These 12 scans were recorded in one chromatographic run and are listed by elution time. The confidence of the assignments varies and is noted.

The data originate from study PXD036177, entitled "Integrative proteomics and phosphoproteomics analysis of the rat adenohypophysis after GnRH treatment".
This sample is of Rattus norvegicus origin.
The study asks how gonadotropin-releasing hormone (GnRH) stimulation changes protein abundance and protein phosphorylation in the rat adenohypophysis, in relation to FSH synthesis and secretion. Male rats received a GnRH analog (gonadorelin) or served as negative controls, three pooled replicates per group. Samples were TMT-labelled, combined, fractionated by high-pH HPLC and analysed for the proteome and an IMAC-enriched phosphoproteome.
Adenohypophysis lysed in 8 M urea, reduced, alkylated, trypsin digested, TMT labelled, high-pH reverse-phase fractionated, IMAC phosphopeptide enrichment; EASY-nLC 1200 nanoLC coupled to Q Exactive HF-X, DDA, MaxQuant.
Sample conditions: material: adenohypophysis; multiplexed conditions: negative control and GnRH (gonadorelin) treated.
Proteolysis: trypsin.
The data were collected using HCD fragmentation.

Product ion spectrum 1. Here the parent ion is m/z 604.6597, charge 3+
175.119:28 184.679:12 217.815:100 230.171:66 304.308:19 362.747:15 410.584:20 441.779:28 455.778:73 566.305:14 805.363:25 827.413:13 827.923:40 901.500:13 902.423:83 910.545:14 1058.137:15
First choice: [TMT6plex]-HK[TMT6plex]GEPPASSC[Carbamidomethyl]QR
Confidence: very likely
Other possibilities: -
Modified residues: a TMT 6/10/11-plex tag on the N-terminus, a TMT 6/10/11-plex tag on K2 and carbamidomethylation on C10; Monoisotopic mass: 1810.9514 Da; Precursor neutral mass: 1810.957 Da
Labelled peaks: 902.42 y8+ | 455.78 b4++ | 230.17 cleaved tag | 175.12 y1+ | 805.36 y7+ | 362.75 b2++ | 910.55 b4+

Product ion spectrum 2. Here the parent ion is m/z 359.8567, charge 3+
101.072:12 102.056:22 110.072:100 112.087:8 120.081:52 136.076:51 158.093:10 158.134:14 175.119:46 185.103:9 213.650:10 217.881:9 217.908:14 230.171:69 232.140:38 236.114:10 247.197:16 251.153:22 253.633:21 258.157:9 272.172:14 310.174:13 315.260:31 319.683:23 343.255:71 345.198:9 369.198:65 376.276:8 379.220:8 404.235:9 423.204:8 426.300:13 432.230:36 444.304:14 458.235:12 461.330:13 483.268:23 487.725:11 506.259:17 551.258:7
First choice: [TMT6plex]-DSYGGPPR
Confidence: near certain
Other possibilities: -
Modified residues: a TMT 6/10/11-plex tag on the N-terminus; Monoisotopic mass: 1076.5454 Da; Precursor neutral mass: 1076.548 Da
Labelled peaks: 230.17 cleaved tag | 136.08 immonium Y | 175.12 y1+ | 432.23 b2+ | 483.27 y5+ | 272.17 y2+ | 158.09 y1-NH3+ | 404.24 a2+ | 345.20 b1+ | 112.09 immonium R-NH3

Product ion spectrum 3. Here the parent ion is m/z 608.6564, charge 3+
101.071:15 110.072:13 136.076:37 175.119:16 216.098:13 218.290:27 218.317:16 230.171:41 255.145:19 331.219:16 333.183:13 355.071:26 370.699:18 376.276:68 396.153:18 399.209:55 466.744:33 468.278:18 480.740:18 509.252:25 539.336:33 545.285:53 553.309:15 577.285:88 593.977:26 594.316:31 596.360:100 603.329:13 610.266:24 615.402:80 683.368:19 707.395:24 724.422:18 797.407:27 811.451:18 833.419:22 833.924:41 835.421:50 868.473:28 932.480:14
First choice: [TMT6plex]-EK[TMT6plex]C[Carbamidomethyl]TQVC[Carbamidomethyl]STPR
Confidence: toss-up
Other possibilities: -
Precursor neutral mass: 1822.947 Da
Labelled peaks: 230.17 cleaved tag | 255.15 y2-NH3+ | 175.12 y1+ | 331.22 a1+ | 101.07 immonium Q | 553.31 b5++

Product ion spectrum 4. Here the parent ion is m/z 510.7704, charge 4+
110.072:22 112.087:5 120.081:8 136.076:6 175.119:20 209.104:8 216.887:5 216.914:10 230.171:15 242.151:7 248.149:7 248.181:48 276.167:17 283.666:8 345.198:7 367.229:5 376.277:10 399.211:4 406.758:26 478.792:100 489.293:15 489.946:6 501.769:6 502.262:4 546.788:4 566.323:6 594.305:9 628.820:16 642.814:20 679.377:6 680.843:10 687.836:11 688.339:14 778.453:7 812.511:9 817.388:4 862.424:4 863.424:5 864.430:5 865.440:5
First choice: [TMT6plex]-ELHPDRDPGNPALHSR
Confidence: very likely
Other possibilities: -
Modified residues: a TMT 6/10/11-plex tag on the N-terminus; Monoisotopic mass: 2039.0500 Da; Precursor neutral mass: 2039.052 Da
Labelled peaks: 110.07 immonium H | 175.12 y1+ | 230.17 cleaved tag | 680.84 b10++ | 112.09 immonium R-NH3 | 399.21 y3+ | 546.79 b7++

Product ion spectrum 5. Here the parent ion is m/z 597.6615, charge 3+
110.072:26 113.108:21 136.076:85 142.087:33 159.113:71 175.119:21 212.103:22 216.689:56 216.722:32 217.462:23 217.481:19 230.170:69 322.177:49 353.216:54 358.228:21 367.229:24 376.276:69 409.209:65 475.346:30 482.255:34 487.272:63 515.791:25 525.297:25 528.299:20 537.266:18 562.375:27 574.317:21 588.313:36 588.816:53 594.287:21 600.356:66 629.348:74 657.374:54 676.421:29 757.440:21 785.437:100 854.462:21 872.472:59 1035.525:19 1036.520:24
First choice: [TMT6plex]-SPNTPNSSTNSVK[TMT6plex]
Confidence: near certain
Other possibilities: -
Modified residues: a TMT 6/10/11-plex tag on the N-terminus and a TMT 6/10/11-plex tag on K13; Monoisotopic mass: 1789.9576 Da; Precursor neutral mass: 1789.963 Da
Labelled peaks: 629.35 b4+ | 376.28 y1+ | 230.17 cleaved tag | 475.35 y2+ | 676.42 y4+ | 562.38 y3+ | 528.30 b3+

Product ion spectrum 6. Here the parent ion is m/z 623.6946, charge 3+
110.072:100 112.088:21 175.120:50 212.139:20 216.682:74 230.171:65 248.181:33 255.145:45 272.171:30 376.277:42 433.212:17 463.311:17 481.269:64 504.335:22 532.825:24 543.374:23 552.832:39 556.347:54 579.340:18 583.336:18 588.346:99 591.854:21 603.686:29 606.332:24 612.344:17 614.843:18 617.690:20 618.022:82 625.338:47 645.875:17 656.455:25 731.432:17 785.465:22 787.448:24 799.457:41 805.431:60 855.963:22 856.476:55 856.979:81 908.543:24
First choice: [TMT6plex]-TVILHDRPEVAHPR
Confidence: near certain
Other possibilities: -
Modified residues: a TMT 6/10/11-plex tag on the N-terminus; Monoisotopic mass: 1868.0584 Da; Precursor neutral mass: 1868.062 Da
Labelled peaks: 110.07 immonium H | 618.02 prec-NH3+++ | 230.17 cleaved tag | 481.27 y8++ | 805.43 y7+ | 175.12 y1+ | 255.15 y2-NH3+ | 799.46 b12++ | 272.17 y2+ | 656.46 b4+ | 908.54 b6+ | 532.83 b7++ | 543.37 b3+ | 112.09 immonium R-NH3 | 617.69 prec-H2O+++ | 579.34 y5+ | 645.88 b9++

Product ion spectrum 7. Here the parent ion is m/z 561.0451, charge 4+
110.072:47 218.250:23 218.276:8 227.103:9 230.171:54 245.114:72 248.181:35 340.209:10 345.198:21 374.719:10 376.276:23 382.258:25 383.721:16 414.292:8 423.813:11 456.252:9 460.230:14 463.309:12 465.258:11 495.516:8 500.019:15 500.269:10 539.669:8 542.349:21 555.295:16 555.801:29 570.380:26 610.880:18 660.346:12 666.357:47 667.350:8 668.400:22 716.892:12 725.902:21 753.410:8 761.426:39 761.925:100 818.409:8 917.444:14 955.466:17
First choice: [TMT6plex]-ALQHSYLHK[TMT6plex]EESDPE
Confidence: very likely
Other possibilities: -
Modified residues: a TMT 6/10/11-plex tag on the N-terminus and a TMT 6/10/11-plex tag on K9; Monoisotopic mass: 2240.1479 Da; Precursor neutral mass: 2240.151 Da
Labelled peaks: 245.11 y2+ | 230.17 cleaved tag | 110.07 immonium H | 666.36 b13+++ | 542.35 b3+ | 383.72 b5++ | 465.26 b6++ | 340.21 b4++ | 374.72 b5-H2O++ | 227.10 y2-H2O+ | 456.25 b6-H2O++ | 753.41 int. HK[TMT6plex]EE | 414.29 b2+

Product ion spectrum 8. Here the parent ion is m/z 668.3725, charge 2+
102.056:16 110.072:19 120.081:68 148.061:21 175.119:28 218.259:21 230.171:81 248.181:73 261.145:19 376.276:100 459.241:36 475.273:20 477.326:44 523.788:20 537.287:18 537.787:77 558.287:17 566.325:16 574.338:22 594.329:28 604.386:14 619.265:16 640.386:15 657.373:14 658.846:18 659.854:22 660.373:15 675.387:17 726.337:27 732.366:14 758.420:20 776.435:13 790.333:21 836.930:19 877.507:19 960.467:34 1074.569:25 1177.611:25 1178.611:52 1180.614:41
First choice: [TMT6plex]-NDC[Carbamidomethyl]IIDK[TMT6plex]
Confidence: very likely
Other possibilities: -
Modified residues: a TMT 6/10/11-plex tag on the N-terminus, carbamidomethylation on C3 and a TMT 6/10/11-plex tag on K7; Monoisotopic mass: 1334.7270 Da; Precursor neutral mass: 1334.730 Da
Labelled peaks: 376.28 y1+ | 230.17 cleaved tag | 459.24 b2+ | 960.47 b6+ | 659.85 prec-NH3++ | 877.51 y5+ | 619.27 b3+ | 604.39 y3+

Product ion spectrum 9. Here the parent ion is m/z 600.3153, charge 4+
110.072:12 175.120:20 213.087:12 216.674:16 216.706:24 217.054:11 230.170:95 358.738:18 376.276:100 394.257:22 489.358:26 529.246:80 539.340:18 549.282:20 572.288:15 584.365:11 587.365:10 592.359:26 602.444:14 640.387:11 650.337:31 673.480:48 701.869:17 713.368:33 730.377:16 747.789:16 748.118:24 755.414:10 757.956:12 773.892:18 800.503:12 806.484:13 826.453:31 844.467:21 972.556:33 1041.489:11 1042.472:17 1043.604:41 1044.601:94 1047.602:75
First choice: [TMT6plex]-ETARPGFEAVDGSPDTYK[TMT6plex]
Confidence: very likely
Other possibilities: -
Modified residues: a TMT 6/10/11-plex tag on the N-terminus and a TMT 6/10/11-plex tag on K18; Monoisotopic mass: 2397.2218 Da; Precursor neutral mass: 2397.232 Da
Labelled peaks: 376.28 y1+ | 230.17 cleaved tag | 539.34 y2+ | 773.89 b13++ | 701.87 b11++ | 730.38 b12++ | 640.39 y3+ | 755.41 y4+

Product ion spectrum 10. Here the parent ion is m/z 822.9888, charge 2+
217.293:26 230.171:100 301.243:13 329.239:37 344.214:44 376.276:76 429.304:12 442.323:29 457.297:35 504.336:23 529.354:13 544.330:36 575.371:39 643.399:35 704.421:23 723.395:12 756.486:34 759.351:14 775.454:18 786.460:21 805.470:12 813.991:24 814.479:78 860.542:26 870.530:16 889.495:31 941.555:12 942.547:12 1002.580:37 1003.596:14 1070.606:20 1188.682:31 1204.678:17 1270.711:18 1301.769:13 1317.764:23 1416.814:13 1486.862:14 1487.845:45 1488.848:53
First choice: [TMT6plex]-NLSVLNAEAQK[TMT6plex]
Confidence: near certain
Other possibilities: -
Modified residues: a TMT 6/10/11-plex tag on the N-terminus and a TMT 6/10/11-plex tag on K11; Monoisotopic mass: 1643.9612 Da; Precursor neutral mass: 1643.963 Da
Labelled peaks: 230.17 cleaved tag | 814.48 prec-NH3++ | 376.28 y1+ | 344.21 b1+ | 575.37 y3+ | 1002.58 y7+ | 544.33 b3+ | 643.40 b4+ | 457.30 b2+ | 756.49 b5+ | 1188.68 y9+ | 889.50 y6+ | 813.99 prec-H2O++ | 704.42 y4+ | 504.34 y2+ | 1070.61 b8+ | 775.45 y5+ | 870.53 b6+ | 1301.77 y10+ | 429.30 a2+ | 941.56 b7+

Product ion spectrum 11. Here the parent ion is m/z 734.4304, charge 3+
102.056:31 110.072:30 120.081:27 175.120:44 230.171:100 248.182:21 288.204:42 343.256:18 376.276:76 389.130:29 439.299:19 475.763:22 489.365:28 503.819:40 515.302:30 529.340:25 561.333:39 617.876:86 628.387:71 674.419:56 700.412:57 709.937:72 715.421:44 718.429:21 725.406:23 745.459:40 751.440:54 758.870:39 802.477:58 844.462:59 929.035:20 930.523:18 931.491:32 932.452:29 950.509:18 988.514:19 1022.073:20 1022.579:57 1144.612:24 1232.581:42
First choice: [TMT6plex]-LLEDK[TMT6plex]PQIFGEQVAR
Confidence: very likely
Other possibilities: -
Modified residues: a TMT 6/10/11-plex tag on the N-terminus and a TMT 6/10/11-plex tag on K5; Monoisotopic mass: 2200.2621 Da; Precursor neutral mass: 2200.269 Da
Labelled peaks: 230.17 cleaved tag | 700.41 b4+ | 751.44 y11++ | 175.12 y1+ | 102.06 immonium E | 120.08 immonium F | 529.34 b5++ | 1144.61 y10+ | 929.04 b12++ | 343.26 b1+

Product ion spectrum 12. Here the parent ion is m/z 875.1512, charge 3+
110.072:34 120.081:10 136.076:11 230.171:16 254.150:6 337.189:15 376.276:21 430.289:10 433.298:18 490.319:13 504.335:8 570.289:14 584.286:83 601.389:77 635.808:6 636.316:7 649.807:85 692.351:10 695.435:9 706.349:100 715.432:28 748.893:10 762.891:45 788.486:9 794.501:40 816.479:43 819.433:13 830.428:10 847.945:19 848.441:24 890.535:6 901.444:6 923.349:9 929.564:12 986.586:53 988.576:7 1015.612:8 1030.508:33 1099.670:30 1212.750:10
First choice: [TMT6plex]-DEGWLAEHMLILGITNPAGK[TMT6plex]
Confidence: near certain
Other possibilities: -
Modified residues: a TMT 6/10/11-plex tag on the N-terminus and a TMT 6/10/11-plex tag on K20; Monoisotopic mass: 2622.4245 Da; Precursor neutral mass: 2622.432 Da
Labelled peaks: 706.35 b10++ | 649.81 b9++ | 584.29 b8++ | 601.39 y4+ | 986.59 y8+ | 762.89 b11++ | 816.48 y6+ | 110.07 immonium H | 1030.51 b7+ | 1099.67 y9+ | 715.43 y5+ | 848.44 b13++ iso1 | 376.28 y1+ | 847.95 b13++ | 433.30 y2+ | 230.17 cleaved tag | 819.43 b12++ | 929.56 y7+ | 830.43 b5+ | 1212.75 y10+ | 504.34 y3+